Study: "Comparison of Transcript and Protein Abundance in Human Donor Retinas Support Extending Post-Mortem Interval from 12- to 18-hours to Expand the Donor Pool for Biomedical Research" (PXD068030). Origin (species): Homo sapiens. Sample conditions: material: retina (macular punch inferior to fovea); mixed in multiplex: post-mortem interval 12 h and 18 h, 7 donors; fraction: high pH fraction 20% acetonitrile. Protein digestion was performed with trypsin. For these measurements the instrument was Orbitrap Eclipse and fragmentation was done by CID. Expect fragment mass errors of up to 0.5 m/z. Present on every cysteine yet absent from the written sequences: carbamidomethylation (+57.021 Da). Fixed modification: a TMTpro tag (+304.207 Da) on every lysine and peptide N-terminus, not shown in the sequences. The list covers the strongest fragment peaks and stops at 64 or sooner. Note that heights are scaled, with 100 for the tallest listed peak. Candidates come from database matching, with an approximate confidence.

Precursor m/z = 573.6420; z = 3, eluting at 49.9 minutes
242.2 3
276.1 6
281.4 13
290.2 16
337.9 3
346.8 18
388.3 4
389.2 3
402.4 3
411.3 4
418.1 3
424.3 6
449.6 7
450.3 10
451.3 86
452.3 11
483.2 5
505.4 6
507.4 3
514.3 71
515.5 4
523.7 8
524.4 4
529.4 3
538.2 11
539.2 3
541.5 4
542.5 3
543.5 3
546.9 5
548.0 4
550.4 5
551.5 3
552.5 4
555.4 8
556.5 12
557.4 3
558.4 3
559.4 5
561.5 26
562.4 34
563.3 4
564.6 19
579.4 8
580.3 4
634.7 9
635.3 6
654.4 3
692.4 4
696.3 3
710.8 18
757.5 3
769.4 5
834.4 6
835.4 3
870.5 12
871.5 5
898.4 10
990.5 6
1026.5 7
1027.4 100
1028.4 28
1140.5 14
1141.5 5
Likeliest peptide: SFDDEEIQK [near certain]
Modifications: only the fixed ones
Elemental formula: C63[13C]14H121N13[15N]4O26
Precursor mass error: +1.3 ppm
Explained intensity: 55%
Protein match: A-kinase anchor protein 8 (AKAP8, O43823)
Ions assigned:
451.3 → y1
579.4 → y2
290.2 → y2^2
692.4 → y3
346.8 → y3^2
411.3 → y4^2
654.4 → b3
769.4 → b4
898.4 → b5
1027.4 → b6
514.3 → b6^2
1140.5 → b7
634.7 → b8^2
452.3 → y1 iso1
580.3 → y2 iso1
1028.4 → b6 iso1
1141.5 → b7 iso1